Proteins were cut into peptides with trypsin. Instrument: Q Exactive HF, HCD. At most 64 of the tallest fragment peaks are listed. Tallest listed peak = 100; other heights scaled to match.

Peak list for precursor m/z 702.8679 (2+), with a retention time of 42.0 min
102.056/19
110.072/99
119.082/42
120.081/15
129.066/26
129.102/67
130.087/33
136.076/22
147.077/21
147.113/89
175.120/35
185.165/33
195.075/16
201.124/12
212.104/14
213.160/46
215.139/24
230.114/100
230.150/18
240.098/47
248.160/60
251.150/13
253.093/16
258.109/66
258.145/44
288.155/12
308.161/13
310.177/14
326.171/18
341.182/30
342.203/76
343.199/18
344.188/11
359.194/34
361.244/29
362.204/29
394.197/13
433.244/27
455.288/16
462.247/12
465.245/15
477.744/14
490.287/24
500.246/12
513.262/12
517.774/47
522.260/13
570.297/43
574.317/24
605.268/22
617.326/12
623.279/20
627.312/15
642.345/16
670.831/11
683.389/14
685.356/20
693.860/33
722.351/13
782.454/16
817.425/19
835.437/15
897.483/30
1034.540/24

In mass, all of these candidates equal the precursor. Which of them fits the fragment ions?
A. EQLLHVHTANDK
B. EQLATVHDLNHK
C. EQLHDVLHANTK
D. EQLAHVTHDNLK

C (EQLHDVLHANTK). Matched b and y ions: 5 for A, 6 for B, 15 for C and 5 for D.

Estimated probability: 0.99
What each peak is: 147.113 y1, 248.160 y2, 362.204 y3, 433.244 y4, 570.297 y5, 683.389 y6, 782.454 y7, 897.483 y8, 1034.540 y9, 517.774 y9^2, 574.317 y10^2, 258.109 b2, 623.279 b5, 722.351 b6, 835.437 b7, 129.102 y1-H2O, 130.087 y1-NH3, 230.150 y2-H2O, 240.098 b2-H2O, 605.268 b5-H2O, 817.425 b7-H2O, 477.744 b8-H2O^2, 513.262 b9-H2O^2, 102.056 a1, 230.114 a2, 343.199 a3, 693.860 p-H2O^2, 185.165 internal-VL-CO, 213.160 internal-VL, 251.150 internal-LH, 253.093 internal-HD, 465.245 internal-LHDV, 110.072 immonium H